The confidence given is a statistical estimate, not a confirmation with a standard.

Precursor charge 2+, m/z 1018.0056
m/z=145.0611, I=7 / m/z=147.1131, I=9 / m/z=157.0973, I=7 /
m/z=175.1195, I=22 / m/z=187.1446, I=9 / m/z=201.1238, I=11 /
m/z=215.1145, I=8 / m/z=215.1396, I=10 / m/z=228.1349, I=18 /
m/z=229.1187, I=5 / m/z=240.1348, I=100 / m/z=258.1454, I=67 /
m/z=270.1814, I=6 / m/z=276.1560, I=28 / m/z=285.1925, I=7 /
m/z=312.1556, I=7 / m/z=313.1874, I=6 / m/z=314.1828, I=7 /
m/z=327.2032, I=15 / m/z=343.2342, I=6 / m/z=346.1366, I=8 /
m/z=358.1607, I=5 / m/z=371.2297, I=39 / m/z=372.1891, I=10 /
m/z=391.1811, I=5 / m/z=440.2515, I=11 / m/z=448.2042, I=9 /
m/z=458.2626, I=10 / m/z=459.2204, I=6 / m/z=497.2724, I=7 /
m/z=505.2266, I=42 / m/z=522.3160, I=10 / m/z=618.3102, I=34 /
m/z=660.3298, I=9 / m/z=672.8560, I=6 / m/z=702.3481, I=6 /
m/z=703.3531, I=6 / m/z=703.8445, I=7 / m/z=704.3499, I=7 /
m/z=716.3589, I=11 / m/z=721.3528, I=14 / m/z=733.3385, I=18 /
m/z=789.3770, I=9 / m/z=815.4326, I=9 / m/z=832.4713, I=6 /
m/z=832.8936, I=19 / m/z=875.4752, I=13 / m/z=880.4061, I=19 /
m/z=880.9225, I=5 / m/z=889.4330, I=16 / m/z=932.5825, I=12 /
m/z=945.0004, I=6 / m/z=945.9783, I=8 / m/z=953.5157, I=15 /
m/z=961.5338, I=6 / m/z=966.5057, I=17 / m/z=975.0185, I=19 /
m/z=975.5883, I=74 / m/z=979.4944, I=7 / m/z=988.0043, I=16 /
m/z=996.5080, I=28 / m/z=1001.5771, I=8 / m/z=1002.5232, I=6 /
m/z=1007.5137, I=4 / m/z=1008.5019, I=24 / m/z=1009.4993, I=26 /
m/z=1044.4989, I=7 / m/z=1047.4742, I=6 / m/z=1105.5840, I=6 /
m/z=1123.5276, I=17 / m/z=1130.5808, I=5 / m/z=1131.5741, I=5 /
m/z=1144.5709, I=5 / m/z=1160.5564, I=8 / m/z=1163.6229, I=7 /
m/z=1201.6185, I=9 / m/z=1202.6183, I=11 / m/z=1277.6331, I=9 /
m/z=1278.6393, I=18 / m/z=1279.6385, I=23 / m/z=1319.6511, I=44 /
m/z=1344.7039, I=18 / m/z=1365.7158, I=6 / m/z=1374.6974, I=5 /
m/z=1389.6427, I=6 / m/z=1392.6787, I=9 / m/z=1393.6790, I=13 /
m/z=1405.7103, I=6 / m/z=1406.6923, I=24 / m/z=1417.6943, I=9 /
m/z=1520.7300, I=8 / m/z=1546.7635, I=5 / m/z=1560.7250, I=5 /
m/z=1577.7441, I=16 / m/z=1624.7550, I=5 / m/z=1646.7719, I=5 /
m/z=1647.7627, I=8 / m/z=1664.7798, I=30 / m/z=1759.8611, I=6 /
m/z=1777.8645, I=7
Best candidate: (carb)-TILSGNSPVDKFDIGGDEK
Probability correct: 90%
Mods: carbamylation on the N-terminus
Formula: C87H139N23O33
Calculated monoisotopic mass: 2033.9906 Da
Share of listed intensity explained: 58%
Cleavages seen: 17 of 18
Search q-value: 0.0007
Protein: Methylamine utilization protein MauG (ccpA, A0A0S4KVN1)
Taxon: Candidatus Nitrospira
Stretches of unproven order: P8-V9
Peak labels:
ion	m/z
y1+	147.1131
y2+	276.1560
y3+	391.1811
y4+	448.2042
y5+	505.2266
y6+	618.3102
y7+	733.3385
y8+	880.4061
y9+	1008.5019
y10+	1123.5276
y12+	1319.6511
y12++	660.3298
y13+	1406.6923
y13++	703.8445
y14+	1520.7300
y15+	1577.7441
y15++	789.3770
y16+	1664.7798
y16++	832.8936
y17+	1777.8645
y17++	889.4330
y18++	945.9783
b1+	145.0611
b2+	258.1454
b3+	371.2297
b4+	458.2626
b7+	716.3589
b13+	1417.6943
b17+	1759.8611
y15-NH3+	1560.7250
y16-H2O+	1646.7719
y16-NH3+	1647.7627
y17-NH3++	880.9225
b2-H2O+	240.1348
b4-H2O+	440.2515
b5-H2O+	497.2724
a3+	343.2342
prec-NH3++	1009.4993
internal-LS	201.1238
internal-IGG	228.1349
internal-DI	229.1187
internal-PVD	312.1556
internal-SGNS	346.1366
internal-LSGN	372.1891
internal-PVDKFD	702.3481
y13++ isotope	704.3499

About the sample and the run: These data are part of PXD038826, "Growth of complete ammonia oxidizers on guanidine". Taxonomy: Candidatus Nitrospira inopinata. Proteomics of the comammox bacterium Nitrospira inopinata grown on guanidine or ammonium as sole substrate. The design compares protein expression between the two substrate treatments, with replicate cultures. The digest was prepared with trypsin. MS instrument: Q Exactive HF | fragmentation: HCD.